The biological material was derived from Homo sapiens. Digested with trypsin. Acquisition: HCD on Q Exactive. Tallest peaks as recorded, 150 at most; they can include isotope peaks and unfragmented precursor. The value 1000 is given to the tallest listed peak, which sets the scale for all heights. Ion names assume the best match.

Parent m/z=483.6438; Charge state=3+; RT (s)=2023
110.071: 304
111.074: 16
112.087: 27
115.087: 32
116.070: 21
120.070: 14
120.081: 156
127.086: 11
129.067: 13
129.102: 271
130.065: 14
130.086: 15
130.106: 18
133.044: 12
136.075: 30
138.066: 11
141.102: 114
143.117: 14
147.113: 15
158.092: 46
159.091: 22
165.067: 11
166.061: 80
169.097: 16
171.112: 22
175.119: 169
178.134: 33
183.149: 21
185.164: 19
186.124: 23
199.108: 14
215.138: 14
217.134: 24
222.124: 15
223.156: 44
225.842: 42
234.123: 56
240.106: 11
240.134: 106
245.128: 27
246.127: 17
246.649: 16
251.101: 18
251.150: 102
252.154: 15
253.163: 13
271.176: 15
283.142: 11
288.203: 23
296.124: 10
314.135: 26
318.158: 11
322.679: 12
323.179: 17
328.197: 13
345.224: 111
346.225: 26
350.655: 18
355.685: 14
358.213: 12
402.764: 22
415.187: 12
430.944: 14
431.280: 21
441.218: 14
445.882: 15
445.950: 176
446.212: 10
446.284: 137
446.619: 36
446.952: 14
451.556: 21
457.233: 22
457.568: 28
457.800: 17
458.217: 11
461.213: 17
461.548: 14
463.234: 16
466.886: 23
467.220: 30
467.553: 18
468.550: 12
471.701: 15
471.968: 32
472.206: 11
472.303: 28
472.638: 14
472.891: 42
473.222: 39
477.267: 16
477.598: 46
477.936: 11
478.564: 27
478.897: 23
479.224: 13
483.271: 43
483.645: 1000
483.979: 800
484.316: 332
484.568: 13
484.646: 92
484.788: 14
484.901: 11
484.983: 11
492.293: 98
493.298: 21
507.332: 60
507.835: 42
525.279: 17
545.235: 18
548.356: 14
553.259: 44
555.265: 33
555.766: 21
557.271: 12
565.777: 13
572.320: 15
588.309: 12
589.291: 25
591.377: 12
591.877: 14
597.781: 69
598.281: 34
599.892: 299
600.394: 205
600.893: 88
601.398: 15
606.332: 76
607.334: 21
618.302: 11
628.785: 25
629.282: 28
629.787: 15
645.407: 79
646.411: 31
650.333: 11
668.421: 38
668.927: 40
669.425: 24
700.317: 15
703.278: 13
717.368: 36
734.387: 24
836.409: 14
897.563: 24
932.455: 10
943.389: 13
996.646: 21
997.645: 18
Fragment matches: 175.119 y1; 288.203 y2; 548.356 y4; 645.407 y5; 457.800 y7(2+); 507.332 y8(2+); 599.892 y9(2+); 668.421 y10(2+); 445.950 y10(3+); 251.150 b2; 402.764 b6(2+); 158.092 y1-NH3; 271.176 y2-NH3; 897.563 y7-NH3; 591.377 y9-NH3(2+); 223.156 a2; 483.645 prec(3+); 358.213 internal PFL; 110.071 Imm-H; 112.087 Imm-R-NH3; 120.081 Imm-F; 111.074 Imm-H 13C; 252.154 b2 13C; 446.284 y10(3+) 13C; 446.619 y10(3+) 13C2; 446.952 y10(3+) 13C3; 483.979 prec(3+) 13C; 484.316 prec(3+) 13C2; 484.646 prec(3+) 13C3; 507.835 y8(2+) 13C; 591.877 y9-NH3(2+) 13C; 600.394 y9(2+) 13C; 600.893 y9(2+) 13C2; 601.398 y9(2+) 13C3; 646.411 y5 13C; 668.927 y10(2+) 13C; 669.425 y10(2+) 13C2
Match: LHK(cam)VLRPFLLR, very likely, 90%
Mods: carbamidomethylation on K3
Elemental formula: C69H117N21O13
Mass error: -3.0 ppm
Share of listed intensity explained: 60%
Bond coverage: 8 of 10
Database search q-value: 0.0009
Neutral mass: 1447.910 Da